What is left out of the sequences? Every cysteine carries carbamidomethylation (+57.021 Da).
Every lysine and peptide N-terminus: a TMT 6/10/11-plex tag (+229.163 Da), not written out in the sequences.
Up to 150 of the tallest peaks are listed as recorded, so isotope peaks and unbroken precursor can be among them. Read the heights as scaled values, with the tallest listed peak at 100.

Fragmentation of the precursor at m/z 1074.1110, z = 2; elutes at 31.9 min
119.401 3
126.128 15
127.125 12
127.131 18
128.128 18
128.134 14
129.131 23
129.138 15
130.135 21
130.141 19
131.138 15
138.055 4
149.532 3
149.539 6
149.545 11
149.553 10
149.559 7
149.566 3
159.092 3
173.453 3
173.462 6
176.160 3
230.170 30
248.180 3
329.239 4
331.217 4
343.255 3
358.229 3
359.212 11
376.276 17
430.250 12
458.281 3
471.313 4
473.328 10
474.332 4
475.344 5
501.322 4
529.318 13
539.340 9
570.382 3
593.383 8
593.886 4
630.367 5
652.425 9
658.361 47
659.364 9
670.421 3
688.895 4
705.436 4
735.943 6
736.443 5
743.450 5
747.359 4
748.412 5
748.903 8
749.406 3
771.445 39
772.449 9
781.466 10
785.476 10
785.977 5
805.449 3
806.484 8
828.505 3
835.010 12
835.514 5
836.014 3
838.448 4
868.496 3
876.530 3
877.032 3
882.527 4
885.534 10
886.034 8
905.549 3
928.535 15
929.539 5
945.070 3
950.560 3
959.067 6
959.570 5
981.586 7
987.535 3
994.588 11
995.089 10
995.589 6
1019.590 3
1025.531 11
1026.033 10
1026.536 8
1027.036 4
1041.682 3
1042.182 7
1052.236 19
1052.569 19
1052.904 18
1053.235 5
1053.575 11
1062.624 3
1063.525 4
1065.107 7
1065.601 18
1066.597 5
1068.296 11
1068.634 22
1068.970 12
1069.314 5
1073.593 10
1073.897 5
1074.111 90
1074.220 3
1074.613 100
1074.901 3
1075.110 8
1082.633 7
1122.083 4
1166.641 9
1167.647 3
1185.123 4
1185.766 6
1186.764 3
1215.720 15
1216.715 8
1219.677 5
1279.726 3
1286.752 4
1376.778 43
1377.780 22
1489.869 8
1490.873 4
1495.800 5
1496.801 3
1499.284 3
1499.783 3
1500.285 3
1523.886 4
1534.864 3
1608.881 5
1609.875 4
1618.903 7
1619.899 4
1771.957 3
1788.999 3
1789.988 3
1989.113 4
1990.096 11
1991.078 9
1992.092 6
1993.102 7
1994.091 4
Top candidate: EAVELPLTHFELYK
Certainty: high, 99%
Elemental formula: C96[13C]8H161N19[15N]2O27
Calculated monoisotopic mass: 2146.2080 Da
Mass error: -0.3 ppm
Share of listed intensity explained: 59%
Cleavages seen: 13 of 13
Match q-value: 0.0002
Protein match: 26S proteasome regulatory subunit 6B (PSMC4, P43686)
Location: 179-192
Protein's organism: Homo sapiens
Precursor neutral mass: 2146.207 Da
Residues whose order the peaks leave open: none
Peak labels:
y1	376.276
y2	539.340
y3	652.425
y4	781.466
y5	928.535
y6	1065.601
y7	1166.641
y8	1279.726
y9	1376.778
y9^2+	688.895
y10	1489.869
y11	1618.903
y13	1788.999
b1	359.212
b2	430.250
b3	529.318
b4	658.361
b5	771.445
b6	868.496
b7	981.586
b8	1082.633
b9	1219.677
b11	1495.800
b11^2+	748.412
b12	1608.881
b13	1771.957
a1	331.217
a3	501.322
a4	630.367
a5	743.450
p-H2O^2+	1065.107
p^2+	1074.111
cleaved tag	230.170
tag reporter	126.128
tag reporter	127.125
tag reporter	127.131
tag reporter	128.128
tag reporter	128.134
tag reporter	129.131
tag reporter	129.138
tag reporter	130.135
tag reporter	130.141
tag reporter	131.138
b4 isotope	659.364
b5 isotope	772.449
y5 isotope	929.539
y6 isotope	1066.597
p^2+ isotope	1074.613
p^2+ 2nd isotope	1075.110
y7 isotope	1167.647
y9 isotope	1377.780
y10 isotope	1490.873
b11 isotope	1496.801
b12 isotope	1609.875
y11 isotope	1619.899
y13 isotope	1789.988

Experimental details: Organism: Homo sapiens. Sample details: material: sperm from semen; clinical group: normal. Enzyme: trypsin. Spectra were recorded on Orbitrap Fusion using HCD fragmentation.